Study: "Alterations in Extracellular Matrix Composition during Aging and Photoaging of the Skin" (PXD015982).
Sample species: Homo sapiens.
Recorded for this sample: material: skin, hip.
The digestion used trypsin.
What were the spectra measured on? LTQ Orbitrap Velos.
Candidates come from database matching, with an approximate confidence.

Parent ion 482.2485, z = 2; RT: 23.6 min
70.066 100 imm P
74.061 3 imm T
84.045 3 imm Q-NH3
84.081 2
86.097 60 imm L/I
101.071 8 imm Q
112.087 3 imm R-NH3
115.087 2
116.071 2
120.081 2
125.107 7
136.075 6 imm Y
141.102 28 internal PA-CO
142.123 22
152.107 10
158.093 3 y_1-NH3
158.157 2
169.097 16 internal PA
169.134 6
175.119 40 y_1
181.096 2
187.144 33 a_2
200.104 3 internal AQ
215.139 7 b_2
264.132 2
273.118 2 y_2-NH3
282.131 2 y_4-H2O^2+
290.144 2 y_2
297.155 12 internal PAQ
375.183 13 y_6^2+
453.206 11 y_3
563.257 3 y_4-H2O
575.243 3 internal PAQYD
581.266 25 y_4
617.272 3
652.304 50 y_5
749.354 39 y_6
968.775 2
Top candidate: LTPAQYDR
Probability: 0.99
Chemical formula: C42H66N12O14; Cleavages seen: 6 of 7; Protein match: Periplakin (PPL, O60437); Protein positions: 1730-1737; Order not fixed by the main ion series: L1-T2